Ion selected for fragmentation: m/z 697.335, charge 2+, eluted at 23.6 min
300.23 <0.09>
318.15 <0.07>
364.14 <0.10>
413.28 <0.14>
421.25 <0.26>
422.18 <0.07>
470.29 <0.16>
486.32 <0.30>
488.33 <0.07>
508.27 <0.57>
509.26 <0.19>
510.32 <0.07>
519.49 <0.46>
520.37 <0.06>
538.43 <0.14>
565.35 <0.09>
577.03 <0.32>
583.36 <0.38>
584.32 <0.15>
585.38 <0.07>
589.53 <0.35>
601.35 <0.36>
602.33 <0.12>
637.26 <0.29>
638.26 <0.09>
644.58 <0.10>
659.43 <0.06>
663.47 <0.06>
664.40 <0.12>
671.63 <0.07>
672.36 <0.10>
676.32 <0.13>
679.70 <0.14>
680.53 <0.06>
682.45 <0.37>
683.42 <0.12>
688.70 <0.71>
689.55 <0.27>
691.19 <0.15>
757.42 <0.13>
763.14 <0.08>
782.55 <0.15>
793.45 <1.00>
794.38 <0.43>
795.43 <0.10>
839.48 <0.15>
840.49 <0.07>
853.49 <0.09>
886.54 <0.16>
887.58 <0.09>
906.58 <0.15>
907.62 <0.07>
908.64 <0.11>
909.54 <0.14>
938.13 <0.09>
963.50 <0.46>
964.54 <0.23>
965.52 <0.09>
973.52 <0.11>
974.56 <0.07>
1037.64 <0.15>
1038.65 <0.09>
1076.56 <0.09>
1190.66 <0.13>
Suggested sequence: SETLGIVGESGC[Carbamidomethyl]GK
Certainty: secure, 99%
PTMs: carbamidomethylation on C12
Molecular formula: C56H96N16O23S
Monoisotopic mass: 1392.6555 Da
Explained intensity: 67%
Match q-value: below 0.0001
Species: Eubacterium limosum
Neutral mass: 1392.655 Da
Order not fixed by the main ion series: S1-E2, V7-G8, G13-K14
Ions assigned: y3 (364.14); y4 (421.25); y5 (508.27); y6 (637.26); y8 (793.45); y9 (906.58); y10 (963.50); y11 (1076.56); y12 2+ (589.53); b3 (318.15); b5 (488.33); b6 (601.35); b8 (757.42); b9 (886.54); b10 (973.52); b12 (1190.66); y7-H2O (676.32); b3-H2O (300.23); b4-H2O (413.28); b5-H2O (470.29); b6-H2O (583.36); b7-H2O (682.45); parent-H2O 2+ (688.70); y4 iso1 (422.18); y5 iso1 (509.26); b6-H2O iso1 (584.32); b6 iso1 (602.33); y6 iso1 (638.26); b7-H2O iso1 (683.42); y8 iso1 (794.38); b9 iso1 (887.58); y9 iso1 (907.62); y10 iso1 (964.54); b10 iso1 (974.56)

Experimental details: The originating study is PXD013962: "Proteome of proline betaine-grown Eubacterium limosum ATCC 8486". The sample was sourced from Eubacterium limosum. Conditions of this sample: strain: ATCC 8486; material: cells; medium: defined medium with 50 mM proline betaine; treatment: growth substrate proline betaine. Digested with trypsin. Spectra were acquired on Orbitrap Fusion. Expect fragment mass errors of up to 0.5 m/z.